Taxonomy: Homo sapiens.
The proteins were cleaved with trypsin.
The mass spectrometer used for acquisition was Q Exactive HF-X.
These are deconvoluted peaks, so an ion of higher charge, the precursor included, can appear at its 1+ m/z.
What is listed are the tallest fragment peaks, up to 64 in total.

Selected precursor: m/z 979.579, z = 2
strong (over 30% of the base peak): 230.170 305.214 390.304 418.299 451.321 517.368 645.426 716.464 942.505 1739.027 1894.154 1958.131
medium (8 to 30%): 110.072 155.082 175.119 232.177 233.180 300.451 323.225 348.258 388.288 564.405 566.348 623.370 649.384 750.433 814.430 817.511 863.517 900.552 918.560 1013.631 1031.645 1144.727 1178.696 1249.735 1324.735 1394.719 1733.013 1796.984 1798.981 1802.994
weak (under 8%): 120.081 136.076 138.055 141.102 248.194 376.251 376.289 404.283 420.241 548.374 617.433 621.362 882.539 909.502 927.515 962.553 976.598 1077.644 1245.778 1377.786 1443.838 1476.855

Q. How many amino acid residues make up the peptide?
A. 12 amino acid residues.

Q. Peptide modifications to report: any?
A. Yes, the peptide bears a TMTpro tag on the N-terminus, oxidation on M10 and a TMTpro tag on K12.

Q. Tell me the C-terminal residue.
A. K = lysine.

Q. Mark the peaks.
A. y1 +K[TMTpro] (451.321); y2 +D (566.348); y4 +TM[Oxidation] (814.430); y5 +L (927.515); b1 +[TMTpro]-I (418.299); b2 +V (517.368); b3 +Q (645.426); b4 +A (716.464); b5 +T (817.511); b6 +T (918.560); b7 +L (1031.645); b8 +L (1144.727); b9 +T (1245.778); y3-CH4SO (649.384); y4-CH4SO (750.433); y5-CH4SO (863.517); y5-H2O (909.502); y6-CH4SO (976.598); y7-CH4SO (1077.644); y8-CH4SO (1178.696); y9-CH4SO (1249.735); y10-CH4SO (1377.786); y11-CH4SO (1476.855); b6-H2O (900.552); b7-H2O (1013.631); b11-CH4SO (1443.838); a1 (390.304); a3 (617.433); tag ion (305.214)

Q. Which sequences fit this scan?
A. [TMTpro]-IVQATTLLTM[Oxidation]DK[TMTpro]
ID confidence: high, 99%

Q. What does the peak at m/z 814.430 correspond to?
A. At m/z 814.430 the ion is y4, which denotes the last 4 residues (TMDK), charge 1+.

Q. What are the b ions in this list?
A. b1, b2, b3, b4, b5, b6, b7, b8 and b9.

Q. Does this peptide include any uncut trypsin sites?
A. The peptide contains none.